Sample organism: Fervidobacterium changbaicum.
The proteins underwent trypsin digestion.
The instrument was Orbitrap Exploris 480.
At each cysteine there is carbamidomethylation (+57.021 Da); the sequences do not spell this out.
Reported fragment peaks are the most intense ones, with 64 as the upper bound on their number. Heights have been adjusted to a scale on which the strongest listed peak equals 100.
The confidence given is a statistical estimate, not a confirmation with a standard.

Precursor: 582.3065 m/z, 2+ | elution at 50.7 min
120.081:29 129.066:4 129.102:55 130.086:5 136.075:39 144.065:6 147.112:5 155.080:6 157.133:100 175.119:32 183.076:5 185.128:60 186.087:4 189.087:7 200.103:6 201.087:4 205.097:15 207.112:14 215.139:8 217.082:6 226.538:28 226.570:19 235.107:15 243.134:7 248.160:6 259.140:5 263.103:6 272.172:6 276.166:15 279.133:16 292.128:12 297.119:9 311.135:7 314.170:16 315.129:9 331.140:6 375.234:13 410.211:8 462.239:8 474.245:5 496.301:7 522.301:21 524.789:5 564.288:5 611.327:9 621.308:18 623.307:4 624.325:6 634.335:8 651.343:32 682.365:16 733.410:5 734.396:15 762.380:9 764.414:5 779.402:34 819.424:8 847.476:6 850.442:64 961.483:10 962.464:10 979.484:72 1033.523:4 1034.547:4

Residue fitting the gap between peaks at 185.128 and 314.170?
For a gap of 129.042, the match is glutamate (E), with residue mass 129.043.

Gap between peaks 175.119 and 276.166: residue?
A difference of 101.047 is observed; it matches threonine (T), residue mass 101.048.

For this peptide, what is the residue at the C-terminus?
Arginine, i.e. R.

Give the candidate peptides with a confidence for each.
ALEAQEFVTR (confidence 99%)

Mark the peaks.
[(120.081, "imm F"), (157.133, "a2"), (175.119, "y1"), (183.076, "internal-EA-H2O"), (185.128, "b2"), (200.103, "internal-AQ"), (201.087, "internal-EA"), (215.139, "internal-LE-CO"), (243.134, "internal-LE"), (259.140, "y2-NH3"), (276.166, "y2"), (314.170, "b3"), (375.234, "y3"), (522.301, "y4"), (651.343, "y5"), (762.380, "y6-NH3"), (779.402, "y6"), (850.442, "y7"), (962.464, "y8-NH3"), (979.484, "y8")]
Probably mixed in: EGQLIFGGNAR/2 at m/z 581.30, with b3 315.129, y6 621.308, y7 734.396, y8 847.476